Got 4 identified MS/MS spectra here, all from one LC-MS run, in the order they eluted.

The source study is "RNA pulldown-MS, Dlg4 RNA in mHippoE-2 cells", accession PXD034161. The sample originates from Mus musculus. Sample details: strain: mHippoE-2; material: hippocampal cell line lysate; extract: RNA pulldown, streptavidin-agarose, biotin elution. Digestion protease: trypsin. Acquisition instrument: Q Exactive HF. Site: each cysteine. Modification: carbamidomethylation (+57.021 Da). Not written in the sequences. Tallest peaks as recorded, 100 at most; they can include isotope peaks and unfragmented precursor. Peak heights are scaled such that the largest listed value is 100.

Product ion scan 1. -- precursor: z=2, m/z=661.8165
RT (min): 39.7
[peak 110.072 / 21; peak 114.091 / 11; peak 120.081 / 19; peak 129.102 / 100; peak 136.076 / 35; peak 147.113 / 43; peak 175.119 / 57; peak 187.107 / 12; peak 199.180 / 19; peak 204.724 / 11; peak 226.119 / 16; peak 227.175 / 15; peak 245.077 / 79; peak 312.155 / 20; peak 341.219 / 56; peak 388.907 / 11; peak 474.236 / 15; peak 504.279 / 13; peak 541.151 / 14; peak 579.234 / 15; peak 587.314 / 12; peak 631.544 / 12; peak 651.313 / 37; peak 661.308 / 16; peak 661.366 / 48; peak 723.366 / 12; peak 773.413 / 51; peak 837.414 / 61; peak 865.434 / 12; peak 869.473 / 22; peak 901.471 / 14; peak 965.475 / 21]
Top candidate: EDIQSVM(+15.99)TEVR
Confidence: 99%
Interpreted peaks: y1 = 175.12; b2 = 245.08; y8-H2O(2+) = 474.24; y4 = 504.28; y5-CH4SO = 587.31; y5 = 651.31; y7-CH4SO = 773.41; y7 = 837.41; y8-CH4SO = 901.47; y8 = 965.48

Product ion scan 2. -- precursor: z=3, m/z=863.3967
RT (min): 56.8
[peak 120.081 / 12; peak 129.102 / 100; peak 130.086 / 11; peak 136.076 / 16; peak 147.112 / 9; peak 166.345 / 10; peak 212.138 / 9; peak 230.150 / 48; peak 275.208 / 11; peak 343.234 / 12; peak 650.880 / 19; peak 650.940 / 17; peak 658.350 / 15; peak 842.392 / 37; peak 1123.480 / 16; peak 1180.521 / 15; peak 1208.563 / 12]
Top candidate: TKIDCDNLEQYFM(+15.99)QQGGGPDKK
Confidence: 90%
Interpreted peaks: imm(F) = 120.08; y1-H2O = 129.10; y1-NH3 = 130.09; imm(Y) = 136.08; y1 = 147.11; b2-H2O = 212.14; b2 = 230.15; y2 = 275.21; b3 = 343.23; y7 = 658.35; y19(2+) = 1123.48; y11 = 1208.56

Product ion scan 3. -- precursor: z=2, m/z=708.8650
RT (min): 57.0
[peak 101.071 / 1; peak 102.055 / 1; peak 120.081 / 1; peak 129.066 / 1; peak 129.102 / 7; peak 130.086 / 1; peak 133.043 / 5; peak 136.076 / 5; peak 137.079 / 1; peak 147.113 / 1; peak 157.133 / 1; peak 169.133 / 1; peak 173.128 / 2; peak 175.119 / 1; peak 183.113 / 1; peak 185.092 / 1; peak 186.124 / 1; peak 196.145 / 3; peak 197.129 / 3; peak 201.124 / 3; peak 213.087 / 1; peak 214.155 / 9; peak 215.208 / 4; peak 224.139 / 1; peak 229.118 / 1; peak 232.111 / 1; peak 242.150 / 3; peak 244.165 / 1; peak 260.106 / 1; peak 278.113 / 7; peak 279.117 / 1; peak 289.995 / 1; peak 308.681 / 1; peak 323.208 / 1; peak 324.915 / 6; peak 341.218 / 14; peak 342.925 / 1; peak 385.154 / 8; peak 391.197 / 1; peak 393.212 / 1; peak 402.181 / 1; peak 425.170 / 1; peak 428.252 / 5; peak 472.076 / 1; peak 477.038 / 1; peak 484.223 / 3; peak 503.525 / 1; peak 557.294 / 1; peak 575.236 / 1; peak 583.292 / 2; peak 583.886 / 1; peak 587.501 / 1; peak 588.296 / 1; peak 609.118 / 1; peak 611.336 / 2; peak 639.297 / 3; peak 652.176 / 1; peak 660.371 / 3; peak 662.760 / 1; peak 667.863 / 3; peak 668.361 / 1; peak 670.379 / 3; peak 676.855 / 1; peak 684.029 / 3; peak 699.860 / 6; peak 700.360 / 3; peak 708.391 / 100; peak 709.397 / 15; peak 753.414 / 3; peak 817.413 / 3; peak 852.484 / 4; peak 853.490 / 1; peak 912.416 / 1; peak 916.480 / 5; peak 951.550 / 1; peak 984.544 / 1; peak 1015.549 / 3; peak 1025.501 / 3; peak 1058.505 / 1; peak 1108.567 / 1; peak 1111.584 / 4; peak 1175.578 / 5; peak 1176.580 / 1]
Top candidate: QICVVM(+15.99)LESPPK
Confidence: 99%
Interpreted peaks: a1 = 101.07; imm(E) = 102.06; y1-H2O = 129.10; y1-NH3 = 130.09; imm(C(cam)) = 133.04; y1 = 147.11; int(SP) = 185.09; a2 = 214.16; b2-H2O = 224.14; int(CV-CO) = 232.11; b2 = 242.15; y2 = 244.17; int(CV) = 260.11; y3-H2O = 323.21; y3 = 341.22; b3-NH3 = 385.15; b3 = 402.18; y4 = 428.25; b4-NH3 = 484.22; y5 = 557.29; b5-NH3 = 583.29; y10(2+) = 588.30; y6 = 670.38; precursor-H2O(2+) = 699.86; precursor-H2O(2+) isotope = 700.36; y7-CH4SO = 753.41; y7 = 817.41; y8-CH4SO = 852.48; y8-CH4SO isotope = 853.49; y8 = 916.48; y9-CH4SO = 951.55; y9 = 1015.55; b9-H2O = 1058.51; y10-CH4SO = 1111.58; y10 = 1175.58; y10 isotope = 1176.58

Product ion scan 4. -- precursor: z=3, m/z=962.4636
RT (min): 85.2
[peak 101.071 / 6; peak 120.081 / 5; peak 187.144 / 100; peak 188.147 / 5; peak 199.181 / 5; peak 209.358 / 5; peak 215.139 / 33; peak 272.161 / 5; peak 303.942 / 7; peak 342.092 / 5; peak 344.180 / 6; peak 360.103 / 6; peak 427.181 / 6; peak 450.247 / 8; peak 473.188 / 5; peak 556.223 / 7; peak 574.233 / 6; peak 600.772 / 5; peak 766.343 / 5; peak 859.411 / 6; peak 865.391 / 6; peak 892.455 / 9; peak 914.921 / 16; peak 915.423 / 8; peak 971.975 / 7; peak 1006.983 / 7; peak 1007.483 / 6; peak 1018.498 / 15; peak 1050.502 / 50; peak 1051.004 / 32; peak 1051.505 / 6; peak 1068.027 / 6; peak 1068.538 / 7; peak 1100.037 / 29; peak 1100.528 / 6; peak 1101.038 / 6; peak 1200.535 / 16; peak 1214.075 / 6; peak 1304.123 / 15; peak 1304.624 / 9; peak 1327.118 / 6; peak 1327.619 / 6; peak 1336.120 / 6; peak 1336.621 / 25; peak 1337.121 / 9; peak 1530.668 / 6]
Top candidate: TIEDDLVSALVQAGCIPENHGTDM(+15.99)RK
Confidence: 90%
Interpreted peaks: imm(Q) = 101.07; a2 = 187.14; a2 isotope = 188.15; b2 = 215.14; int(SAL) = 272.16; int(EDD-H2O) = 342.09; b3 = 344.18; int(EDD) = 360.10; y3 = 450.25; int(IEDD) = 473.19; b5-H2O = 556.22; b5 = 574.23; y10(2+) = 600.77; y15(2+) = 865.39; y16(2+) = 914.92; y16(2+) isotope = 915.42; y18(2+) = 1006.98; y18(2+) isotope = 1007.48; y19-CH4SO(2+) = 1018.50; y19(2+) = 1050.50; y19(2+) isotope = 1051.00; y19(2+) 2nd isotope = 1051.51; y20-CH4SO(2+) = 1068.03; y20-CH4SO(2+) isotope = 1068.54; y20(2+) = 1100.04; y10 = 1200.54; y22(2+) = 1214.08; y24-CH4SO(2+) = 1304.12; y24-CH4SO(2+) isotope = 1304.62; y24-H2O(2+) = 1327.12; y24-H2O(2+) isotope = 1327.62; y24(2+) = 1336.12; y13 = 1530.67